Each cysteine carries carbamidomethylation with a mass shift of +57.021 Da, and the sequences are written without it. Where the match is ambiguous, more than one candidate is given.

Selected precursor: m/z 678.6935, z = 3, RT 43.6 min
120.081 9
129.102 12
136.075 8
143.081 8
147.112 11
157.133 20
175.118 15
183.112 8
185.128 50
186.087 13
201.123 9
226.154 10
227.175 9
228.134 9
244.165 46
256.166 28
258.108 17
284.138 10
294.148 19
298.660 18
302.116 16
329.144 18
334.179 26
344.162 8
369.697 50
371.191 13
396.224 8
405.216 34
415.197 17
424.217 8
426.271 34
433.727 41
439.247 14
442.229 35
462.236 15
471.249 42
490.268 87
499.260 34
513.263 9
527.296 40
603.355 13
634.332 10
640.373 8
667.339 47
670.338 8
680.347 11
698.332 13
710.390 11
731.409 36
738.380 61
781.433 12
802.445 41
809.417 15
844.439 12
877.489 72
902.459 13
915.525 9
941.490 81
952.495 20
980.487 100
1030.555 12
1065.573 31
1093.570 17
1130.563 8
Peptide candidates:
1) RAEAAPAAAGGGLPGM(+15.99)LPWPK	99%
PTMs: oxidation on M16 | Molecular formula: C91H144N26O25S | Calculated mass: 2033.0517 Da | Matched intensity: 60% | Bond coverage: 14 of 20 | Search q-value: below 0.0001 | Order not shown by the fragments: R1-A5, G15-M16, P18-W19
Peaks accounted for:
129.102: y1-H2O
143.081: internal AA
147.112: y1
186.087: internal AGG
226.154: y2-H2O
228.134: internal GGL
244.165: y2
284.138: internal PW
298.660: b6++
302.116: internal PGM(+15.99)
334.179: b7++
369.697: b8++
405.216: b9++
415.197: internal LPGM(+15.99)
433.727: b10++
439.247: y8-CH4SO++
462.236: b11++
471.249: y8++
499.260: b5
527.296: y4
640.373: y5
698.332: internal PGM(+15.99)LPW
710.390: a8
738.380: b8
781.433: a9
809.417: b9
844.439: y7
877.489: y8-CH4SO
941.490: y8
952.495: a12
980.487: b12
1065.573: a13
1093.570: b13

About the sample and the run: The sample was digested using trypsin. How were the spectra acquired? On Q Exactive, using HCD.